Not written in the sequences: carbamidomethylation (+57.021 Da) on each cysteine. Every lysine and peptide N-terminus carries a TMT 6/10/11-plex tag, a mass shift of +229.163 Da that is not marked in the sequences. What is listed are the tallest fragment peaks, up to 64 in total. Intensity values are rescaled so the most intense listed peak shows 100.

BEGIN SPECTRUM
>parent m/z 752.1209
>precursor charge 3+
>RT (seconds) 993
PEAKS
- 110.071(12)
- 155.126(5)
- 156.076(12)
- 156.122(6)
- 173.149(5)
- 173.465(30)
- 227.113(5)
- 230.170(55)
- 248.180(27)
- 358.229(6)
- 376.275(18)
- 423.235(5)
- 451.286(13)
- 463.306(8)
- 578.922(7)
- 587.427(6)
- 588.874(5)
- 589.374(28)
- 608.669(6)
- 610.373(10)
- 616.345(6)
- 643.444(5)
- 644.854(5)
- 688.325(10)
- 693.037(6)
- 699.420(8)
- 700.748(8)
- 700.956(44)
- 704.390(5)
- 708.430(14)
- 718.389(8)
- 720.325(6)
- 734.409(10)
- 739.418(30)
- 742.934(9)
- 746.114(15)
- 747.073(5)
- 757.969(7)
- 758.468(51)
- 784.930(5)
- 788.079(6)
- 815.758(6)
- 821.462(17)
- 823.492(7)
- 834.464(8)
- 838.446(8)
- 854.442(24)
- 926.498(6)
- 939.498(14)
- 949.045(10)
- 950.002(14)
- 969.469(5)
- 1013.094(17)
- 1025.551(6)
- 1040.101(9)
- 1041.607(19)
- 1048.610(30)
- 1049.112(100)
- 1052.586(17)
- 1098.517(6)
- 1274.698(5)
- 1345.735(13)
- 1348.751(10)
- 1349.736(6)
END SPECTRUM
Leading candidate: KVLKEDDEFSK
Confidence: 99%
Mods: only the fixed ones | Elemental formula: C91[13C]16H176N18[15N]4O29 | Calculated monoisotopic mass: 2253.3392 Da | Precursor mass error: +0.8 ppm | Share of listed intensity explained: 33% | Backbone bonds with an ion: 9 of 10 | Protein match: Initiation factor 2 beta-like protein (CTHT_0051270, G0SDC3) | Residues the ladder does not order: L3-K4
Assignments: 230.17 cleaved tag | 376.28 y1 | 463.31 y2 | 578.92 b4^2 | 587.43 b1 | 610.37 y3 | 643.44 b5^2 | 700.96 b6^2 | 739.42 y4 | 746.11 parent-18^3 | 758.47 b7^2 | 784.93 y9^2 | 834.46 y10^2 | 854.44 y5 | 969.47 y6 | 1098.52 y7

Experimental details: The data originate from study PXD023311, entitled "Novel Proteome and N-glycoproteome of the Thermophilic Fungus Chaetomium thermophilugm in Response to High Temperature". The sample was prepared from Thermochaetoides thermophila. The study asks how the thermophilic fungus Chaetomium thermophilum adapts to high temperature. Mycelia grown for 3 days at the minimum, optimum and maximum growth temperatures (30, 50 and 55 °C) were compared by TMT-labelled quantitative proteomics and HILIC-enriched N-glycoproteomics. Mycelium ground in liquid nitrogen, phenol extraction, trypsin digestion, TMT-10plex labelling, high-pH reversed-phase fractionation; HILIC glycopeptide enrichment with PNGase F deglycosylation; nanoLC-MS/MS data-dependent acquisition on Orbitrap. Digestion: trypsin. Acquired on Q Exactive Plus with HCD.